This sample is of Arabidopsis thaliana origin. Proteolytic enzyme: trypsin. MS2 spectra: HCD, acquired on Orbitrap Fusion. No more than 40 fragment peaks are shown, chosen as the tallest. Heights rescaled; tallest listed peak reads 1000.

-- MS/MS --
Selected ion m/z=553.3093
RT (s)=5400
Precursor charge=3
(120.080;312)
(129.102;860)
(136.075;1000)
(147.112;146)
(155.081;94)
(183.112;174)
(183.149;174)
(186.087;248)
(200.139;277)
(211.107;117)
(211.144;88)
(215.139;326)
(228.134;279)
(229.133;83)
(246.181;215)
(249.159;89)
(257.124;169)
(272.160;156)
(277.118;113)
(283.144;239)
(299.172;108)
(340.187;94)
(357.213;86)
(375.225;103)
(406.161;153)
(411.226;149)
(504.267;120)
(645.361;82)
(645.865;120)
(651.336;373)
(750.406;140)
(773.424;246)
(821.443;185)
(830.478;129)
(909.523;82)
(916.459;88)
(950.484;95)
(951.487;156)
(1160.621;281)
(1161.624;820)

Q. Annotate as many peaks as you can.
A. y1+ = 147.112 | y2+ = 246.181 | y3+ = 375.225 | y4+ = 504.267 | y5+ = 651.336 | y6+ = 750.406 | y7+ = 821.443 | y7++ = 411.226 | y8+ = 950.484 | y10+ = 1160.621 | b2+ = 228.134 | b3+ = 299.172 | y1-H2O+ = 129.102 | y3-H2O+ = 357.213 | b2-NH3+ = 211.107 | a2+ = 200.139 | internal NAA = 257.124 | internal PIE = 340.187 | internal FEE = 406.161 | immonium F = 120.080

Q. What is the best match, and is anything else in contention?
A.
  INAAKPIEAVFEEVK: 99%